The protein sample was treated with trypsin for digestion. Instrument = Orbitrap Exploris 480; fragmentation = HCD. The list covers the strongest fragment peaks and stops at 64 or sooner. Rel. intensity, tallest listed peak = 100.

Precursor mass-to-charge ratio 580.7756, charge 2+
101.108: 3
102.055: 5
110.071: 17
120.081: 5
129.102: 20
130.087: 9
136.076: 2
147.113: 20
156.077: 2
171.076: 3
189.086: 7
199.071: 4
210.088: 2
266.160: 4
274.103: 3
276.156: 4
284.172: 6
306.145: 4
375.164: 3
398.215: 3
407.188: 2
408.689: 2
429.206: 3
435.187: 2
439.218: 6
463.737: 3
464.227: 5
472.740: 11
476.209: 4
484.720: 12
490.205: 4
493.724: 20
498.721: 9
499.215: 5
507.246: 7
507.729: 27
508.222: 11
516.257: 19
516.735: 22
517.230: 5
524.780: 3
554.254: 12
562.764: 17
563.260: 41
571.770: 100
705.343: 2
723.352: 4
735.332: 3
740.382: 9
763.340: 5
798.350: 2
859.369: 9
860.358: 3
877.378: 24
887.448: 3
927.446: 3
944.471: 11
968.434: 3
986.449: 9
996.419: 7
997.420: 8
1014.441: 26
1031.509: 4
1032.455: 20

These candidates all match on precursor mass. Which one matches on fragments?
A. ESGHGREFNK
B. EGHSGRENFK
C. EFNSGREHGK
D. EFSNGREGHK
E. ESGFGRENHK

E: ESGFGRENHK.

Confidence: 0.99
Annotated peaks: 101.108 imm K; 102.055 a1+; 110.071 imm H; 120.081 imm F; 129.102 y1-H2O+; 130.087 y1-NH3+; 147.113 y1+; 189.086 a2+; 199.071 b2-H2O+; 266.160 y2-H2O+; 274.103 b3+; 284.172 y2+; 398.215 y3+; 463.737 y8-H2O++; 464.227 y8-NH3++; 472.740 y8++; 498.721 b9-H2O++; 499.215 b9-NH3++; 507.246 y9-H2O++; 507.729 b9++; 516.257 y9++; 571.770 precursor-H2O++; 723.352 y6-NH3+; 740.382 y6+; 763.340 b7+; 859.369 b8-H2O+; 860.358 b8-NH3+; 877.378 b8+; 887.448 y7+; 927.446 y8-NH3+; 944.471 y8+; 986.449 a9+; 996.419 b9-H2O+; 997.420 b9-NH3+; 1014.441 b9+; 1031.509 y9+